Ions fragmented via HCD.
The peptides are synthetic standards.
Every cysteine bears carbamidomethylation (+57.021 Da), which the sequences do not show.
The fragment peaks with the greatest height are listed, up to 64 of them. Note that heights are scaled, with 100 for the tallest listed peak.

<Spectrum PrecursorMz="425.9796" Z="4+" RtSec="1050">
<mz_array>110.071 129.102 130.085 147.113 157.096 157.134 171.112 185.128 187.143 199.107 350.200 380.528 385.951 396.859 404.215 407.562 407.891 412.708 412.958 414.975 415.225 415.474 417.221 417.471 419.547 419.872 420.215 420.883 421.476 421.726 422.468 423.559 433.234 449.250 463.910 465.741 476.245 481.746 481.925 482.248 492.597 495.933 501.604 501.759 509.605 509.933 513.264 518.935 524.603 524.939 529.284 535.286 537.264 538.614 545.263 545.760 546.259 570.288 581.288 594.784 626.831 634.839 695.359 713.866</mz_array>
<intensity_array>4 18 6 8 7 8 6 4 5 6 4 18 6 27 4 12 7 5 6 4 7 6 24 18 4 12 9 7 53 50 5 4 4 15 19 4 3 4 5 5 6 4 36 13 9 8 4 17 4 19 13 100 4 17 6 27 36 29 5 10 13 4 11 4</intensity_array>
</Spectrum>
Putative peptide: PTLHIHERFHTGQK
Chance of being right: 99%
Modifications: none; Error: -0.8 ppm; Share of listed intensity explained: 51%; Observed mass: 1699.889 Da; Residues whose order the peaks leave open: E7-H10, T11-G12
Assignments: 110.071 immonium H | 129.102 y1-H2O | 130.085 y1-NH3 | 147.113 y1 | 171.112 a2 | 199.107 b2 | 350.200 b6++ | 380.528 y9+++ | 415.225 y4-H2O | 421.476 parent-H2O++++ | 421.726 parent-NH3++++ | 423.559 b10+++ | 449.250 b4 | 463.910 y11+++ | 476.245 b12+++ | 501.604 y12+++ | 501.759 y8++ | 518.935 b13+++ | 535.286 y13+++ | 626.831 y10++ | 634.839 b10++ | 695.359 y11++ | 713.866 b12++